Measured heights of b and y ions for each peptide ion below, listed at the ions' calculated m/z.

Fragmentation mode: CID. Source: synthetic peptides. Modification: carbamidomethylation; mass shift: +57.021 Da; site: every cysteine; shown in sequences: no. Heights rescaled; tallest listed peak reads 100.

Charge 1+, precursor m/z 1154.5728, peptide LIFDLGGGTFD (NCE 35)
(1021.535, 100) b10;
(874.467, 83) b9;
(928.405, 60) y9;
(773.419, 38) b8;
(553.225, 35) y6;
(666.309, 33) y7;
(659.376, 31) b6;
(716.398, 21) b7;
(602.355, 19) b5;
(781.336, 15) y8;
(489.271, 13) b4;
(374.244, 4) b3;
(382.161, 4) y3

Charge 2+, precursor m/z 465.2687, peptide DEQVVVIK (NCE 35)
(685.461, 100) y6;
(557.402, 53) y5;
(245.077, 43) b2;
(359.265, 35) y3;
(458.334, 34) y4;
(373.135, 25) b3;
(783.425, 24) b7;
(571.272, 20) b5;
(670.341, 17) b6;
(260.197, 15) y2;
(343.234, 12) y6^2;
(472.204, 9) b4;
(147.113, 8) y1;
(407.755, 3) y7^2

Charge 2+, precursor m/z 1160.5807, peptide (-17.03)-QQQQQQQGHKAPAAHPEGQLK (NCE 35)
(1047.558, 100) y10;
(1649.789, 71) b15;
(671.372, 67) y6;
(1118.595, 55) y11;
(1202.566, 52) b10;
(1087.528, 51) b20^2;
(1030.986, 37) b19^2;
(1273.603, 29) b11;
(1074.471, 26) b9;
(1246.690, 24) y12;
(1512.730, 24) b14;
(808.431, 18) y7;
(1440.771, 18) y14;
(1441.693, 16) b13;
(1383.749, 13) y13;
(445.277, 11) y4;
(879.468, 10) y8;
(937.412, 10) b8;
(938.446, 9) b17^2;
(1875.885, 9) b17;
(880.391, 7) b7;
(496.215, 6) b4;
(752.332, 6) b6;
(825.398, 6) b15^2;
(624.274, 5) b5;
(368.156, 4) b3;
(950.505, 4) y9;
(966.957, 4) b18^2;
(1041.035, 4) y19^2;
(574.320, 3) y5;
(977.006, 3) y18^2;
(1568.829, 3) y15;
(873.925, 2) b16^2;
(912.977, 2) y17^2;
(1696.888, 2) y16;
(1370.656, 1) b12;
(1932.906, 1) b18

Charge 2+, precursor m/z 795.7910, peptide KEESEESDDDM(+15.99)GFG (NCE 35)
(758.275, 100) b13^2;
(732.305, 48) b6;
(859.277, 33) y8;
(1311.453, 26) b11;
(603.262, 22) b5;
(988.320, 20) y9;
(934.364, 19) b8;
(1368.474, 19) b12;
(684.741, 16) b12^2;
(1164.417, 16) b10;
(819.337, 14) b7;
(1049.391, 13) b9;
(772.245, 11) y7;
(657.218, 10) y6;
(1204.395, 9) y11;
(582.712, 6) b10^2;
(387.187, 5) b3;
(427.165, 5) y4;
(542.192, 5) y5;
(656.230, 5) b11^2;
(1117.363, 5) y10;
(280.129, 4) y3;
(474.219, 4) b4;
(1333.437, 3) y12